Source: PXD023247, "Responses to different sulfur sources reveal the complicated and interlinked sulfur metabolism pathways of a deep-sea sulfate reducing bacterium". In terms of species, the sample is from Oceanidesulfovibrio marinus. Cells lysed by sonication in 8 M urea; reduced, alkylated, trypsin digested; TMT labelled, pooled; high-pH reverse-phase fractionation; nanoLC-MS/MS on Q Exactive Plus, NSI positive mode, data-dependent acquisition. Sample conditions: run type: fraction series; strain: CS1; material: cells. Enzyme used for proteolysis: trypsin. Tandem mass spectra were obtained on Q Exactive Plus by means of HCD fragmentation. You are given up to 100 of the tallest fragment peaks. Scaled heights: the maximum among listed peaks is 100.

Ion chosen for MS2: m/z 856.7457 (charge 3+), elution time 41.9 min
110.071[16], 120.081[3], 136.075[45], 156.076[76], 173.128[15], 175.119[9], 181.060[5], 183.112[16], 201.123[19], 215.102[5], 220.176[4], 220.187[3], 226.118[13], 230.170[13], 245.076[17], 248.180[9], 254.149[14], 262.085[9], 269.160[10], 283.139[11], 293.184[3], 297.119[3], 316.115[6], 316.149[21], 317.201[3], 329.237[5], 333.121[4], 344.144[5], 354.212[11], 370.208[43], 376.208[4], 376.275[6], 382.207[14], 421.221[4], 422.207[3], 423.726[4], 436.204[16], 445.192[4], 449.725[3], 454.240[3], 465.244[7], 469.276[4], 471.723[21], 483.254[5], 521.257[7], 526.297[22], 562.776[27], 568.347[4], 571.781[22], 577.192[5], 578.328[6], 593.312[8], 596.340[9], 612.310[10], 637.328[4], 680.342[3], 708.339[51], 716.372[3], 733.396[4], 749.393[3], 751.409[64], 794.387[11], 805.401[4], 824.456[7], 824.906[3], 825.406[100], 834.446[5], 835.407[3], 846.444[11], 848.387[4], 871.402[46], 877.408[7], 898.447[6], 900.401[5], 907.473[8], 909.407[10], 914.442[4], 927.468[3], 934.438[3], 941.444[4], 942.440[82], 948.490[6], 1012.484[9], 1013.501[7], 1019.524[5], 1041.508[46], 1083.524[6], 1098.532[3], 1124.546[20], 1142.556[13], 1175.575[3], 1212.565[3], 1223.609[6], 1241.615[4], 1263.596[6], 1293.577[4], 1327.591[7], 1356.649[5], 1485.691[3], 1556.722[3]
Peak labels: 156.076 [y1], 269.160 [y2], 370.208 [y3], 469.276 [y4], 526.297 [y5], 751.409 [y7], 376.208 [y7^2+], 898.447 [y8], 449.725 [y8^2+], 1012.484 [y9], 1083.524 [y10], 1212.565 [y11], 1327.591 [y12], 317.201 [b1], 593.312 [b3], 708.339 [b4], 871.402 [b5], 942.440 [b6], 1041.508 [b7], 1142.556 [b8], 1241.615 [b9], 1356.649 [b10], 1485.691 [b11], 1556.722 [b12], 637.328 [y6-17], 733.396 [y7-18], 834.446 [y8-64], 948.490 [y9-64], 1019.524 [y10-64], 1263.596 [y12-64], 1124.546 [b8-18], 1223.609 [b9-18], 680.342 [a4], 914.442 [a6], 835.407 [p-64^3+], 173.128 [internal VT-28], 183.112 [internal VT-18], 201.123 [internal VT], 215.102 [internal VD], 226.118 [internal PQ], 245.076 [internal ED], 262.085 [internal NM[Oxidation]], 283.139 [internal PQG], 316.115 [internal DEA], 316.149 [internal TVD], 333.121 [internal ANM[Oxidation]], 344.144 [internal VDE], 382.207 [internal PQGV], 445.192 [internal TVDE], 483.254 [internal PQGVT], 596.340 [internal PQGVTL], 110.071 [H immonium], 120.081 [F immonium], 136.075 [Y immonium], 230.170 [cleaved tag]
Interpretation: [TMT6plex]-SFEDYAVTVDEANM[Oxidation]PQGVTLH
Confidence in the match: near certain, 99%
Elemental formula: C109[13C]4H171N26[15N]O39S | Calculated mass: 2567.2053 Da | Mass error: +3.9 ppm | Taxon: Oceanidesulfovibrio marinus | Cleavage: one end was not made by the enzyme | Residues the ladder does not order: F2-E3, P15-Q16